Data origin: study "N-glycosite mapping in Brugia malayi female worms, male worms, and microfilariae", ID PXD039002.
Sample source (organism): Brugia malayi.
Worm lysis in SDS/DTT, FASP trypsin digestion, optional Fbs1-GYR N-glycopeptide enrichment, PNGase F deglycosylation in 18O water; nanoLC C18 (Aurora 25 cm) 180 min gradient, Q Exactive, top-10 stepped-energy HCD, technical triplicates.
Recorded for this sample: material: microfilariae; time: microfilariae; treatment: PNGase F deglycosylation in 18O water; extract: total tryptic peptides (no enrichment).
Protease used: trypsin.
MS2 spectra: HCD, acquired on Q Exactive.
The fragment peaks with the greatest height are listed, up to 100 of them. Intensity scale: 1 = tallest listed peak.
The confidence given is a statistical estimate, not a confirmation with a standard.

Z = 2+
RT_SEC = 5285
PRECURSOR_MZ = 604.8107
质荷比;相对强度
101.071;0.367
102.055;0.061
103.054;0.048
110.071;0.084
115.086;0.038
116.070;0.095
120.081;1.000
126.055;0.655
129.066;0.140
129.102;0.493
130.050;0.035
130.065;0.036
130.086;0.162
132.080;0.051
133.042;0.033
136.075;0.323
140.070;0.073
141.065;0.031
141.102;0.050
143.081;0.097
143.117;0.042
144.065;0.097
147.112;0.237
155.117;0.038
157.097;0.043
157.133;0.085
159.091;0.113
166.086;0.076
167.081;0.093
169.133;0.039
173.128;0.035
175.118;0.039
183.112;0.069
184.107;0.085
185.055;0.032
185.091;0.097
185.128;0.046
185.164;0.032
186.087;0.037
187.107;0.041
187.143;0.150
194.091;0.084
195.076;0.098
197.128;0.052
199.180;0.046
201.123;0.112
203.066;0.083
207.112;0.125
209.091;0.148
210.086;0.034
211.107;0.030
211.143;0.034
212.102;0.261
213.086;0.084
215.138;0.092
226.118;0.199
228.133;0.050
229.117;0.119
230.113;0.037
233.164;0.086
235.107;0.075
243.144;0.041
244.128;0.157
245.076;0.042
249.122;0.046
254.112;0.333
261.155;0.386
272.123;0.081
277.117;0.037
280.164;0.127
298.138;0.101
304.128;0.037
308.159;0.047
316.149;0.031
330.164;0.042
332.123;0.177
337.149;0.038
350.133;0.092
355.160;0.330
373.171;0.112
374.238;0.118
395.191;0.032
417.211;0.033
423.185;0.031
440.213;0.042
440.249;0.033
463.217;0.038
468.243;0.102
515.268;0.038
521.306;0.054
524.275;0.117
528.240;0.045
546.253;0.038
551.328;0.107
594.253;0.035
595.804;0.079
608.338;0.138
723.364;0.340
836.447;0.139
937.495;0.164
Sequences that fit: {"(ac)-TQTLDSFINK": "99%"}
Elemental formula: C53H85N13O19
Calculated monoisotopic mass: 1207.6085 Da
Matched intensity: 50%
Bond coverage: 9 of 9
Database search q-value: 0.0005
Species: Brugia malayi
Precursor neutral mass: 1207.607 Da
Residues the ladder does not order: none
Explained peaks: 101.071 [Imm-Q], 116.070 [a1], 120.081 [Imm-F], 129.102 [y1-H2O], 130.086 [y1-NH3], 144.065 [b1], 147.112 [y1], 243.144 [y2-H2O], 244.128 [a2], 254.112 [b2-H2O], 261.155 [y2], 272.123 [b2], 298.138 [internal-LDS-H2O], 316.149 [internal-LDS], 330.164 [internal-TLD], 332.123 [internal-DSF-H2O], 350.133 [internal-DSF], 355.160 [b3-H2O], 373.171 [b3], 374.238 [y3], 463.217 [internal-LDSF], 468.243 [b4-H2O], 521.306 [y4], 524.275 [y9-H2O 2+], 595.804 [p-H2O 2+], 608.338 [y5], 723.364 [y6], 836.447 [y7], 937.495 [y8]